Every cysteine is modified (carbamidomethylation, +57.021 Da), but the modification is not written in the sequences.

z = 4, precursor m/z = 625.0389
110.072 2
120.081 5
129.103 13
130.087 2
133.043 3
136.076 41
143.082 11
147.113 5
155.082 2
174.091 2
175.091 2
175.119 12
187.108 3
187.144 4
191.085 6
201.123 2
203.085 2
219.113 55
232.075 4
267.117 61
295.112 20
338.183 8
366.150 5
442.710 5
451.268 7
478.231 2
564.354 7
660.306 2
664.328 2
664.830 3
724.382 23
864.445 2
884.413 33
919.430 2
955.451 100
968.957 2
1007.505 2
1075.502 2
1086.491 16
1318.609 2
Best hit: SMQDVVEDFKN[Deamidated]KYEDEINHR
How sure: about even
Measured neutral mass: 2496.126 Da
Identified fragments:
m/z 110.072: imm. H
m/z 120.081: imm. F
m/z 136.076: imm. Y
m/z 175.119: y1
m/z 191.085: a2
m/z 660.306: b6
m/z 919.430: y14(2+)
m/z 968.957: y15(2+)
m/z 1318.609: y10

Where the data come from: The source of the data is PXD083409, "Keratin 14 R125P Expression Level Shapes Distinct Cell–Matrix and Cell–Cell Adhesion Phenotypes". The sample under study is from Homo sapiens. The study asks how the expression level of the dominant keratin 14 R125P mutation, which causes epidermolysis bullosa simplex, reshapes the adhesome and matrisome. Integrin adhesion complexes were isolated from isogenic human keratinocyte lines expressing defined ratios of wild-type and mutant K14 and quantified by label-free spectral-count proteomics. The sample: material: integrin adhesion complexes from keratinocytes; time: 72 h culture; extract: DTBP-crosslinked integrin adhesion complex isolation, in-gel trypsin digestion. Peptides were produced with trypsin as the protease. Mass spectrometer used: Q Exactive HF.